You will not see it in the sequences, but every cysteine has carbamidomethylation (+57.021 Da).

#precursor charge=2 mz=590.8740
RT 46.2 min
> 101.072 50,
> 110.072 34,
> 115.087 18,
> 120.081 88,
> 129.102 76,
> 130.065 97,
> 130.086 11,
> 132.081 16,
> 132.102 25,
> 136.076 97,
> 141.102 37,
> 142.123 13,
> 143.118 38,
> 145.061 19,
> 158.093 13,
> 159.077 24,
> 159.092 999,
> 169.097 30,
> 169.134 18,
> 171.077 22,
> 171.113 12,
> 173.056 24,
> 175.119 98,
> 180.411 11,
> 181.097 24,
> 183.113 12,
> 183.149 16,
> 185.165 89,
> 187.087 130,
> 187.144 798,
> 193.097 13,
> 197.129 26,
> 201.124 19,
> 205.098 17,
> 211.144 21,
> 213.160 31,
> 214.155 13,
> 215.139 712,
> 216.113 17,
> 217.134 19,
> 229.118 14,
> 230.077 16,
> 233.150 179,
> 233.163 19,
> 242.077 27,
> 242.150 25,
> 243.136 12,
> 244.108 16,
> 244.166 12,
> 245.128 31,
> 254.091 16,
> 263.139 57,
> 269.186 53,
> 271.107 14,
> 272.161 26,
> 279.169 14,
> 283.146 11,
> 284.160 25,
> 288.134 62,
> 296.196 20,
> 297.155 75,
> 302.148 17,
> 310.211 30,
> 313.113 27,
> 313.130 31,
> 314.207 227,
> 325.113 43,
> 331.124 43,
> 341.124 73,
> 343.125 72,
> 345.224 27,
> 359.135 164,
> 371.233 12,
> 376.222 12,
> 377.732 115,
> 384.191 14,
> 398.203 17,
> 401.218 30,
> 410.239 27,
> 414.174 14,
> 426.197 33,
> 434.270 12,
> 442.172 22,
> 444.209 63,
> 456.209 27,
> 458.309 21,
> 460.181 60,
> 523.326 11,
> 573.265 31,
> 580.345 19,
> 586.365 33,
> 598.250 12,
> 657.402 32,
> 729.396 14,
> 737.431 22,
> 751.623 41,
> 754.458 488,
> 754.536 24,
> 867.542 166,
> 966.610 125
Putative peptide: TLVLPAQLGLR
Confidence: 99%
Mods: none; Formula: C54H97N15O14; Precursor error: -0.4 ppm; Share of listed intensity explained: 51%; Bond coverage: 8 of 10; Observed mass: 1179.733 Da; Residues the ladder does not order: T1-L2, G9-L10
Fragment annotation: 101.072 [imm Q], 141.102 [int PA-28], 143.118 [int LG-28], 158.093 [y1-17], 169.097 [int PA], 171.113 [int LG], 175.119 [y1], 183.149 [int LP-28], 185.165 [int LV-28], 187.144 [a2], 197.129 [b2-18], 211.144 [int LP], 213.160 [int LV], 214.155 [int QL-28], 215.139 [b2], 242.150 [int QL], 296.196 [b3-18], 297.155 [int PAQ], 310.211 [int VLP], 314.207 [b3], 345.224 [y3], 377.732 [y7^2], 410.239 [int LPAQ], 434.270 [y8^2], 458.309 [y4], 580.345 [int PAQLGL], 586.365 [y5], 657.402 [y6], 737.431 [y7-17], 754.458 [y7], 867.542 [y8], 966.610 [y9]

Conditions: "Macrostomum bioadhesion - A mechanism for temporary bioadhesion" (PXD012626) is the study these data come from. The biological material was derived from Macrostomum lignano. Conditions of this sample: strain: DV1. The digesting enzyme was trypsin. Instrument: Q Exactive, HCD.